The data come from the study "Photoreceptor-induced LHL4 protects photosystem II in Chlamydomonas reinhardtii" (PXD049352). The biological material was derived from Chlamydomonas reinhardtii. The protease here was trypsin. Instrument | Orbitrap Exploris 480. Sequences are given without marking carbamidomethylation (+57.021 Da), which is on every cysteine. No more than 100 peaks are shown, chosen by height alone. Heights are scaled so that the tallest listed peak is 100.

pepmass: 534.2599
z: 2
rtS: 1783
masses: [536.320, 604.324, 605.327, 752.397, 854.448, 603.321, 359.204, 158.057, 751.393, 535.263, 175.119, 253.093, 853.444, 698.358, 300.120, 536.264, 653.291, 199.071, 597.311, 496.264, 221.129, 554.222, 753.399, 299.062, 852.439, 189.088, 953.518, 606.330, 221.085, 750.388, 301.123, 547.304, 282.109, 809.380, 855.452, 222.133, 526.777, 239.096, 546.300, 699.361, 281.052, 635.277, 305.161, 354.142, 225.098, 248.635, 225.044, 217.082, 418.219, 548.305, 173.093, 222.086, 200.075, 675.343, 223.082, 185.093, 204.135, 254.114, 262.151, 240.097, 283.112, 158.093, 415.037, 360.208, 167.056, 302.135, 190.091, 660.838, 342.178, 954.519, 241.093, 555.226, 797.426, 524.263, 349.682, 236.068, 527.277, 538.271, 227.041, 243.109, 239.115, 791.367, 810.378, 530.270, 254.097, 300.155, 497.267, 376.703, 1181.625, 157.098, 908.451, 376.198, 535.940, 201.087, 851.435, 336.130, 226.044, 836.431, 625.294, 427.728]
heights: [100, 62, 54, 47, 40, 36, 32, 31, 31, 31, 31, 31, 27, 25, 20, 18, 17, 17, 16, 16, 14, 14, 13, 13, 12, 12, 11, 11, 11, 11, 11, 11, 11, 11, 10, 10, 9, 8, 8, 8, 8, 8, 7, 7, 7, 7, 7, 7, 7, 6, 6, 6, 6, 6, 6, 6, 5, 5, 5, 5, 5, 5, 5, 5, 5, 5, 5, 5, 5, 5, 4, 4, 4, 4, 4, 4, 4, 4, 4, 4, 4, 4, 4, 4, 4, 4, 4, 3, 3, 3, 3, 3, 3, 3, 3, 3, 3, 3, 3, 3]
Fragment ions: 158.09 y1-NH3, 175.12 y1, 189.09 a2, 199.07 b2-H2O, 200.08 b2-H2O isotope, 217.08 b2, 262.15 y2, 300.12 b3-H2O, 546.30 y5, 603.32 y6, 750.39 y7, 851.44 y8
Top candidate: DTTFGGQVSR 0.99
Modified residues: none | Elemental formula: C44H70N14O17 | Calculated mass: 1066.5043 Da | Precursor error: +0.9 ppm | Explained intensity: 13% | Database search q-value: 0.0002 | Protein: NAD(P)-binding domain-containing protein (CHLRE_06g269050v5, A0A2K3DN68) | Residues: 284-293 | Taxon: Chlamydomonas reinhardtii | Precursor neutral mass: 1066.505 Da | Order not fixed by the main ion series: D1-T2, G6-V8